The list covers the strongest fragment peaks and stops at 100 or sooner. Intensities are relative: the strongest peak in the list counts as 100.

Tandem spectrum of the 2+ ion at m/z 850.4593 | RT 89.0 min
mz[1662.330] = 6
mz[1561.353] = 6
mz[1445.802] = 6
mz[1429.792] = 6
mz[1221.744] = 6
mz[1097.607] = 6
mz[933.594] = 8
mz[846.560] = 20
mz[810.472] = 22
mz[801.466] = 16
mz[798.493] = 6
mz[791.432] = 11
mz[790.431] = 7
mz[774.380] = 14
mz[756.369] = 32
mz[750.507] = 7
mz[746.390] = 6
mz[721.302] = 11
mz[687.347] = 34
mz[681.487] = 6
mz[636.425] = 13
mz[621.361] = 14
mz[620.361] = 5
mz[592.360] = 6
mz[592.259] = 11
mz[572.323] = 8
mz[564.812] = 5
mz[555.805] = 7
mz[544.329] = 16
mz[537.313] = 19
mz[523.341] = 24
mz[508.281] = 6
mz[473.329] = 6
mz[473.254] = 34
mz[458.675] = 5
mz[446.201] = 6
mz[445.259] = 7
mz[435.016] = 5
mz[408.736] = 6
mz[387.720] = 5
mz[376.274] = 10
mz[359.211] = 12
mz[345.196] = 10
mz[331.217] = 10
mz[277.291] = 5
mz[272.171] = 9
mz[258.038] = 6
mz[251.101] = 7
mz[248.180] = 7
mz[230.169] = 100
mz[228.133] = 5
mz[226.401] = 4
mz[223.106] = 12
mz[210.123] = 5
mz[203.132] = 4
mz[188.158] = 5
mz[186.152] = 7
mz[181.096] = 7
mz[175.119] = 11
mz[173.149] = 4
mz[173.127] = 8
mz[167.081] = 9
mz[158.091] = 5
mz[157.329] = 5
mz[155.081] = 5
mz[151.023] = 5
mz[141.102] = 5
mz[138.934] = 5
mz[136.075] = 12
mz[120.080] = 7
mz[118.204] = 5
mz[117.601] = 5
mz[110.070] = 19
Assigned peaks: 120.080 is F immonium; 230.169 is whole tag; 331.217 is a1; 359.211 is b1; 445.259 is a2; 473.254 is b2; 523.341 is y2; 544.329 is a3; 572.323 is b3; 636.425 is y3; 681.487 is int PLLK[TMT6plex]; 687.347 is b4; 756.369 is b5-H3PO4; 801.466 is prec-H3PO4^2; 846.560 is y5
ID: [TMT6plex]-ENVDS[Phospho]PLLK[TMT6plex]F [firm]
Modifications: a TMT 6/10/11-plex tag on the N-terminus, phosphorylation on S5 and a TMT 6/10/11-plex tag on K9 | Formula: C69[13C]8H125N14[15N]2O24P | Calculated monoisotopic mass: 1698.8999 Da | Intensity explained: 44% | Bond coverage: 7 of 9 | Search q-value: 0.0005 | Organism: Homo sapiens | Stretches of unproven order: P6-L7, K9-F10

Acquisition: The biological source of the sample is Homo sapiens. The sample: strain: HuCCT1; material: biliary tract cancer cells; extract: IMAC phosphopeptide enrichment. enzyme=trypsin. Acquisition instrument: Q Exactive.